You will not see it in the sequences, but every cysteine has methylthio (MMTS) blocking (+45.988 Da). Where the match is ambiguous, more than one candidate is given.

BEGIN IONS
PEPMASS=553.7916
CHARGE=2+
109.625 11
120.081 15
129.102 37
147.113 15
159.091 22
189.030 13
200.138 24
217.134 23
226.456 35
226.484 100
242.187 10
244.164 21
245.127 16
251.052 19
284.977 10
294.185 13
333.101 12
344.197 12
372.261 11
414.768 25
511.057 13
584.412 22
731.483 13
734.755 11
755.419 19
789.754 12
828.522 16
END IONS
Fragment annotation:
120.081  Imm-F
129.102  y1-H2O
147.113  y1
244.164  y2
251.052  a2
344.197  int(PFV)
372.261  y3
414.768  y7++
584.412  y5
731.483  y6
828.522  y7
Shortlist:
1. ECPFVIKPK, 0.99
Modified residues: only the fixed ones | Chemical formula: C51H83N11O12S2 | Backbone bonds with an ion: 6 of 8 | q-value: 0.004 | Source protein: E3 ubiquitin-protein ligase HUWE1 (HUWE1, Q7Z6Z7) | Position in protein: 470-478 | Species: Homo sapiens | Measured neutral mass: 1105.569 Da

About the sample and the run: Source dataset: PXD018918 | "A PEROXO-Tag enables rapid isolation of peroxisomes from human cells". Species of origin: Homo sapiens. Sample details: strain: HEK293T; material: whole-cell lysate; extract: none (whole-cell digest); pool: Control-PEROXO and HA-PEROXO cells combined, high pH fractionated. Digest: trypsin. MS/MS acquired on Q Exactive HF-X.